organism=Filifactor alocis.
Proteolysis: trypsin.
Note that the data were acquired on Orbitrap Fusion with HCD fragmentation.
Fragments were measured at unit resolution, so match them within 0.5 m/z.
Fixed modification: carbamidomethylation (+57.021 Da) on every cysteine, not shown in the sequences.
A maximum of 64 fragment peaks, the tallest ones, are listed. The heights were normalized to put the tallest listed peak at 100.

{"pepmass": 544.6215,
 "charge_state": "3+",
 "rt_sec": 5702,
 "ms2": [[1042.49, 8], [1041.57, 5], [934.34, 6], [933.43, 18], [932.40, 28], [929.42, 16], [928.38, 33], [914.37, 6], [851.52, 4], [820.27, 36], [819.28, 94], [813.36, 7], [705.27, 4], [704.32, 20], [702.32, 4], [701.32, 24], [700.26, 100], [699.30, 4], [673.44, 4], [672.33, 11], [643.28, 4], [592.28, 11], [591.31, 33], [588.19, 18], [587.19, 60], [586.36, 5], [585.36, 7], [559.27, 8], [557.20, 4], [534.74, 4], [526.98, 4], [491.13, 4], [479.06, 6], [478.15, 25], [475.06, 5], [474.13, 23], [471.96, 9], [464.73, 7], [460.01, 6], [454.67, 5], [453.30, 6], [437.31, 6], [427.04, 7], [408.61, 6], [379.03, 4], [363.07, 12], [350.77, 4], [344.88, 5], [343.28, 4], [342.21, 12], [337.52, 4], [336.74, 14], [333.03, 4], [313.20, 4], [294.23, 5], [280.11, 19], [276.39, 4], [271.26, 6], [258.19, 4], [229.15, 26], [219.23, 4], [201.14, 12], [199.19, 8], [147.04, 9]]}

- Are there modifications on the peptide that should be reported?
  The answer is no.

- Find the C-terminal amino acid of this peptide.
  Lysine (K)

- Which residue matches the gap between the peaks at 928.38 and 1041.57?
  The spacing of 113.19 matches leucine or isoleucine (L/I), whose residue mass is 113.08.

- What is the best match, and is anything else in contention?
  1. DSRDIILDLLDSEK: high

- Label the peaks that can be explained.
  y1	147.04
y3	363.07
b8(2+)	464.73
b4	474.13
b4 isotope	475.06
y4	478.15
y4 isotope	479.06
b5	587.19
b5 isotope	588.19
y5	591.31
y5 isotope	592.28
a6	672.33
b6	700.26
b6 isotope	701.32
y6	704.32
y6 isotope	705.27
b7	813.36
y7	819.28
y7 isotope	820.27
y8-H2O	914.37
b8	928.38
b8 isotope	929.42
y8	932.40
y8 isotope	933.43
b9	1041.57

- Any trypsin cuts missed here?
  Yes: after R3 (1 in all).